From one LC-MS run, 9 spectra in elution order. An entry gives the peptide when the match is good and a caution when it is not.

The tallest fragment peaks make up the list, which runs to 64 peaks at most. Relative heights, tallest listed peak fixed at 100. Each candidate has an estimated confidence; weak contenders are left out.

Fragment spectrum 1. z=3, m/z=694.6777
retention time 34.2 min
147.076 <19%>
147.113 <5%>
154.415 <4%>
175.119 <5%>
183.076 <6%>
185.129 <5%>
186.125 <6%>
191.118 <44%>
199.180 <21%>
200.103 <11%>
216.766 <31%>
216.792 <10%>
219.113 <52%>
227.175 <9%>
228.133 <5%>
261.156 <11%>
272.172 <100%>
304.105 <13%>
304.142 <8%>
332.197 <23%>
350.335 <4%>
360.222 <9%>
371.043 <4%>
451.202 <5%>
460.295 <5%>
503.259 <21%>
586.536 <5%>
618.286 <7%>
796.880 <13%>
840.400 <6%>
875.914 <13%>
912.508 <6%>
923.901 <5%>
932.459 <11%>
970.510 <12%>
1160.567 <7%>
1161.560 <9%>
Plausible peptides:
1. AFLASPEHMNRPIN(deam)GNGKQ (more likely than not)
2. AFLASPEHMNRPINGN(deam)GKQ (less likely)
Measured neutral mass: 2081.011 Da
Identified fragments for the leading candidate: 147.076 is y1, 503.259 is y5, 618.286 is y6, 796.880 is y14^2+, 840.400 is y15^2+, 932.459 is y17^2+, 219.113 is b2, 332.197 is b3, 875.914 is b16^2+, 191.118 is a2

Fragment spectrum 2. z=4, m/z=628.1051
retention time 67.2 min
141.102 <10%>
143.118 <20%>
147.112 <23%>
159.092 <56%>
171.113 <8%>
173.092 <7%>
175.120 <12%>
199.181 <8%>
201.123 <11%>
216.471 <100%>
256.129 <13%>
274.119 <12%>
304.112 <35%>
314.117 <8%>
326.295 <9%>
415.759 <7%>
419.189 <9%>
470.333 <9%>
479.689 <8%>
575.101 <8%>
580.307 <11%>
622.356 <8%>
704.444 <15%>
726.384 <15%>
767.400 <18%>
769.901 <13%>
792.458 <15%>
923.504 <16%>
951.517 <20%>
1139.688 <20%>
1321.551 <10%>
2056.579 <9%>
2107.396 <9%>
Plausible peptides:
1. TSSIHQLIAPASYPPIQPHPLIK selected as M+1 (highly likely)
Modified residues: none
Calculated monoisotopic mass: 2507.3900 Da
Explained intensity: 19%
Measured neutral mass: 2508.391 Da (M+1 peak)
Order not shown by the fragments: T1-L7, I8-A9, P10-Y13, P14-Q17, P18-H19, P20-I22
Identified fragments: 147.112 is y1, 470.333 is y4, 704.444 is y6, 1139.688 is y10, 767.400 is b7, 951.517 is b9

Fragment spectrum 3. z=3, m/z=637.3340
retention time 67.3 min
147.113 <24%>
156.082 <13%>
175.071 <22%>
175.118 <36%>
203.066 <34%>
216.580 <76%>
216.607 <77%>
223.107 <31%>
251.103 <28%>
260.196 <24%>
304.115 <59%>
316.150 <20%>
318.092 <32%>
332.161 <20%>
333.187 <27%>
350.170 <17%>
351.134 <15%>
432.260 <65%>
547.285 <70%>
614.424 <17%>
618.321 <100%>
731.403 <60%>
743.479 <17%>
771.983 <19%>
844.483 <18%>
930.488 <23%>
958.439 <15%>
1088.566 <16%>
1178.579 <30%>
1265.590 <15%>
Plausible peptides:
1. YSVLTEKDEILADVASR selected as M+1 (almost certain)
Modified residues: none
Calculated monoisotopic mass: 1907.9840 Da
Explained intensity: 51%
Measured neutral mass: 1908.980 Da (M+1 peak)
Order not shown by the fragments: Y1-S2, L4-K7, D8-E9, A15-S16
Identified fragments: 175.118 is y1, 333.187 is y3, 432.260 is y4, 547.285 is y5, 618.321 is y6, 731.403 is y7, 844.483 is y8, 1088.566 is y10, 251.103 is b2, 350.170 is b3, 1178.579 is b10, 332.161 is b3-18, 223.107 is a2

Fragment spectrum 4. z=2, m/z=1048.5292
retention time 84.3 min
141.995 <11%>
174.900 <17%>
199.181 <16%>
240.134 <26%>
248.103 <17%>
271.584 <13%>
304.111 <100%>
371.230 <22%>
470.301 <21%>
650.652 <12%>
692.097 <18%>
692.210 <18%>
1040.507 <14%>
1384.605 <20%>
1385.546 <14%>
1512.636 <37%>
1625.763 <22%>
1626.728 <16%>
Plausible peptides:
1. GTVIVLGAGDTAFDC(cam)ATSALR selected as M+1 (about even)
Measured neutral mass: 2095.044 Da (M+1 peak)
Identified fragments: 1384.605 is y13, 1625.763 is y16, 371.230 is b4, 470.301 is b5, 240.134 is b3-18

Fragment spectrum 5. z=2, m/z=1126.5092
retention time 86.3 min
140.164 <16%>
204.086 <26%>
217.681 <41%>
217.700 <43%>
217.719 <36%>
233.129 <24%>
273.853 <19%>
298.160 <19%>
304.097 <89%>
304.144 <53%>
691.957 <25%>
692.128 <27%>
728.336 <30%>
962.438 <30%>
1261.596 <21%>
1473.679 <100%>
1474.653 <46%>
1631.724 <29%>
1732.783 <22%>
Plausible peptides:
1. GSNPYTGTPDWLYAGGYFER selected as M+1 (highly likely)
Modified residues: none
Calculated monoisotopic mass: 2250.0018 Da
Explained intensity: 33%
Measured neutral mass: 2251.004 Da (M+1 peak)
Order not shown by the fragments: G1-Y5, G7-T8, P9-D10, W11-L12, Y13-A14, G15-R20
Identified fragments: 728.336 is y6, 962.438 is y8, 1261.596 is y10, 1473.679 is y12, 1631.724 is y14, 1732.783 is y15

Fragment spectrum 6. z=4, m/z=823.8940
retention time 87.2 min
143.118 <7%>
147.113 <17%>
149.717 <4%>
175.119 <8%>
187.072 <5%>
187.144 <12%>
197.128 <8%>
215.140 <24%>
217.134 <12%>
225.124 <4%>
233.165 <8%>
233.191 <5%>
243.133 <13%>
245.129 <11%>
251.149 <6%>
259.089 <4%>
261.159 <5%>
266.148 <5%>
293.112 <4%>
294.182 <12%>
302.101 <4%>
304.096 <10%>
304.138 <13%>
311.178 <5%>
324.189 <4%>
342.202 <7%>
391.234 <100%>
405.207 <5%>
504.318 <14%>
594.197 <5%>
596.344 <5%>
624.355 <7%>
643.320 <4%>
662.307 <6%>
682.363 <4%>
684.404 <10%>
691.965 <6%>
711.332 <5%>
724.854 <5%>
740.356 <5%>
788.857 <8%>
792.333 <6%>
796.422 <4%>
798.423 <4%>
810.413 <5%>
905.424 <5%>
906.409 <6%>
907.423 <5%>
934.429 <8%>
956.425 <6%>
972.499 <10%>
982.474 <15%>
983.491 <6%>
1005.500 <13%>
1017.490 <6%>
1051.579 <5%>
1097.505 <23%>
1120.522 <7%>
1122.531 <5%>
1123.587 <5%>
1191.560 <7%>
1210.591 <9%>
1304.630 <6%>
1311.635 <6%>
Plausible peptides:
1. SKTDC(cam)HAGVGGTIYEYGALTIDGEEYIPFK selected as M+1 (highly likely)
Modified residues: carbamidomethylation on C5
Calculated monoisotopic mass: 3290.5442 Da
Explained intensity: 39%
Measured neutral mass: 3291.547 Da (M+1 peak)
Order not shown by the fragments: S1-V9, G10-E15, Y16-A18, G23-E24, E25-Y26
Identified fragments: 147.113 is y1, 294.182 is y2, 391.234 is y3, 504.318 is y4, 796.422 is y6, 982.474 is y8, 1097.505 is y9, 1210.591 is y10, 1311.635 is y11, 956.425 is b9, 788.857 is b15^2+, 934.429 is b18^2+, 302.101 is int. DGE

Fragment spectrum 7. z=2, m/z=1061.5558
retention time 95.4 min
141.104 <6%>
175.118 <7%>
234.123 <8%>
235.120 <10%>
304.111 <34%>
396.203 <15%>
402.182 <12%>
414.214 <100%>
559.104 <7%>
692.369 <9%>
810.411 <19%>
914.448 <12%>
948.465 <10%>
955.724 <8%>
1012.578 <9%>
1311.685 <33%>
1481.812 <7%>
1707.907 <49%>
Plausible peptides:
1. YLHPEGLPSDYTISILFR selected as M+1 (highly likely)
Modified residues: none
Calculated monoisotopic mass: 2120.0942 Da
Explained intensity: 70%
Measured neutral mass: 2121.097 Da (M+1 peak)
Order not shown by the fragments: Y1-H3, P4-E5, G6-L7, P8-D10, Y11-F17
Identified fragments: 175.118 is y1, 1012.578 is y8, 1311.685 is y11, 1481.812 is y13, 1707.907 is y15, 414.214 is b3, 810.411 is b7, 396.203 is b3-18, 235.120 is int. HP

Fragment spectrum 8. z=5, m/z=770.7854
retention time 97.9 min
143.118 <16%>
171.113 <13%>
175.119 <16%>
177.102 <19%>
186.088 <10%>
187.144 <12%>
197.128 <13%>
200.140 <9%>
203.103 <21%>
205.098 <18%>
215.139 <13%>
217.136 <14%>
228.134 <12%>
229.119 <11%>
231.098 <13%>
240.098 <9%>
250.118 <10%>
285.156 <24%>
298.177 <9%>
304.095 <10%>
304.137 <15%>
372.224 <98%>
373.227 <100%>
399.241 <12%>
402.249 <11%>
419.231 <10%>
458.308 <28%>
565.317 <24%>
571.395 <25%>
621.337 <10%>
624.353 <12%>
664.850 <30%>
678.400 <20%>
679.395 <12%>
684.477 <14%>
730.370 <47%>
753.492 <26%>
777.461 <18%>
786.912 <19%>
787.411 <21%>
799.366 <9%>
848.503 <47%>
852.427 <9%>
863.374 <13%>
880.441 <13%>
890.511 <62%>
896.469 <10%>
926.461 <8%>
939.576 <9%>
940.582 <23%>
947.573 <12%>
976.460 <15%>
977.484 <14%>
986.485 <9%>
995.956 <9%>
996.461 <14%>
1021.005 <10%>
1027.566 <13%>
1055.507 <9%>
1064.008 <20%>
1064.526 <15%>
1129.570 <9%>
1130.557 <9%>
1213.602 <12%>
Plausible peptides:
1. TEAQFHGLFVLSHPASFTSSMIMSVDHPGLTFSLR selected as M+2 (highly likely)
Modified residues: none
Calculated monoisotopic mass: 3846.8862 Da
Explained intensity: 29%
Measured neutral mass: 3848.891 Da (M+2 peak)
Order not shown by the fragments: T1-E2, A3-V10, L11-S20, V25-D26, P28-L34
Identified fragments: 175.119 is y1, 890.511 is y8, 1027.566 is y9, 621.337 is y11^2+, 664.850 is y12^2+, 730.370 is y13^2+, 786.912 is y14^2+, 852.427 is y15^2+, 231.098 is b2, 1130.557 is b10, 926.461 is b17-18^2+, 977.484 is b18-17^2+, 1021.005 is b19-17^2+, 1064.008 is b20-18^2+, 1064.526 is b20-17^2+, 203.103 is a2, 419.231 is int. GLTF, 787.411 is y14^2+ isotope

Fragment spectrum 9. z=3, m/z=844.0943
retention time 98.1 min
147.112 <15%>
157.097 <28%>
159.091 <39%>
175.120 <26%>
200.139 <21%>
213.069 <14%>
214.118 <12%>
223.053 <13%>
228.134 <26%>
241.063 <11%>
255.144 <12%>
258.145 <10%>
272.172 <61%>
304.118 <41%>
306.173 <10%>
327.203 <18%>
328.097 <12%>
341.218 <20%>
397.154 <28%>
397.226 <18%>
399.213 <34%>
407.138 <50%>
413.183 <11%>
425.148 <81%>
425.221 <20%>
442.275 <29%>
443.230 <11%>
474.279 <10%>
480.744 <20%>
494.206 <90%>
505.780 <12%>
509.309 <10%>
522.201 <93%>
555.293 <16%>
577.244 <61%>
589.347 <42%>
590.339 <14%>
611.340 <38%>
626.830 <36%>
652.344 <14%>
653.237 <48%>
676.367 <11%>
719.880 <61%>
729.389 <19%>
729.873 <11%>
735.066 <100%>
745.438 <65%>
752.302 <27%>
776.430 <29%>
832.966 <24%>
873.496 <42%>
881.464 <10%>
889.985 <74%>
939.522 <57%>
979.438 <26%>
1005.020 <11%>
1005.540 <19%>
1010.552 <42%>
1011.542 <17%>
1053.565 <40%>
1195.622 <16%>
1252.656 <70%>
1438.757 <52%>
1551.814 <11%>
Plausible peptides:
1. C(pyrocam)PSPPMVNLISVGGQHQGVFGLPR (more likely than not)
Measured neutral mass: 2529.261 Da
Identified fragments: 175.120 is y1, 272.172 is y2, 442.275 is y4, 589.347 is y5, 745.438 is y7, 873.496 is y8, 1010.552 is y9, 505.780 is y9^2+, 1195.622 is y11, 1252.656 is y12, 626.830 is y12^2+, 676.367 is y13^2+, 1438.757 is y14, 719.880 is y14^2+, 776.430 is y15^2+, 832.966 is y16^2+, 889.985 is y17^2+, 939.522 is y18^2+, 1053.565 is y20^2+, 735.066 is y21^3+, 241.063 is b2, 328.097 is b3, 425.148 is b4, 522.201 is b5, 653.237 is b6, 752.302 is b7, 979.438 is b9, 255.144 is y2-17, 881.464 is y17-17^2+, 223.053 is b2-18, 407.138 is b4-18, 213.069 is a2, 397.154 is a4, 494.206 is a5, 157.097 is int. VG, 200.139 is int. NL-28, 214.118 is int. VN, 228.134 is int. NL, 327.203 is int. VNL, 341.218 is int. NLI, 413.183 is int. SPPM, 425.221 is int. PPMV, 555.293 is int. PMVNL, 652.344 is int. PPMVNL

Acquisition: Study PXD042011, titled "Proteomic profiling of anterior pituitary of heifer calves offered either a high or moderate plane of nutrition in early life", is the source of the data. Sampled organism(s): Bos taurus. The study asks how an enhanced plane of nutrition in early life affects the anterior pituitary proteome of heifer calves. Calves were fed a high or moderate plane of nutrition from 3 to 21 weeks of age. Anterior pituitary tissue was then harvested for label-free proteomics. Experimental condition: material: anterior pituitary; time: 21 weeks of age. For digestion, trypsin was used. Spectra were recorded on Q Exactive HF using HCD fragmentation.